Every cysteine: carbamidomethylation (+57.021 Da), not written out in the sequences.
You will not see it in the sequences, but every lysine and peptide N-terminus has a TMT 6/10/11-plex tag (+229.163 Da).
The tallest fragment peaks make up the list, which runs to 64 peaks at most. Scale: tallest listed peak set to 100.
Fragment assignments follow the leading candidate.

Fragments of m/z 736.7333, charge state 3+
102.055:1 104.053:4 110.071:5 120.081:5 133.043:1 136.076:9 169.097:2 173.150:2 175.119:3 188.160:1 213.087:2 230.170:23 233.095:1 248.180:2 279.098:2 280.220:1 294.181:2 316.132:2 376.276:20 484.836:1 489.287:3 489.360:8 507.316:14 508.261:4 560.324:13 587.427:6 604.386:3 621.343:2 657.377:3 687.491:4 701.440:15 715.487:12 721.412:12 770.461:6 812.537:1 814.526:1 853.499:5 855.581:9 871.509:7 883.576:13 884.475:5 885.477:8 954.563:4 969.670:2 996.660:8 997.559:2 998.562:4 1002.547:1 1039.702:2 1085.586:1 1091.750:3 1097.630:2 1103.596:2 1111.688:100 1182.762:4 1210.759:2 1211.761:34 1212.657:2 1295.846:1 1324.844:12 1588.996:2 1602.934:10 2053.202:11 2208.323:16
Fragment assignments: imm(M) 104.053, imm(C(cam)) 133.043, whole tag 230.170, y3-17^2 294.181, y1 376.276, b3 489.287, y2 489.360, b4 560.324, y3 604.386, b5 657.377, y4 701.440, b6 770.461, y5 814.526, b7-18 853.499, b7 871.509, b8 1002.547, b9-18 1085.586, b9 1103.596
Rank 1: STAAPLTMTMCLPDLK (99%)
Formula: C90[13C]8H168N20[15N]2O28S3
Error: +0.5 ppm
Backbone bonds with an ion: 12 of 15
Source protein: GDP-fucose protein O-fucosyltransferase 1 (POFUT1, Q9H488)
Protein positions: 273-288
Taxon: Homo sapiens
Neutral mass: 2207.178 Da

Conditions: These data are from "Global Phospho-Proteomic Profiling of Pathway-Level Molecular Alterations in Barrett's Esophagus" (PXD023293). Taxonomy: Homo sapiens. Recorded for this sample: material: esophageal biopsy; multiplexed: Barrett's esophagus, paired adjacent normal and non-Barrett's control biopsies. Cleavage enzyme: trypsin. Recorded on Q Exactive HF-X. The peak lists were processed by MaxQuant, which moves fragments of known charge to their 1+ m/z.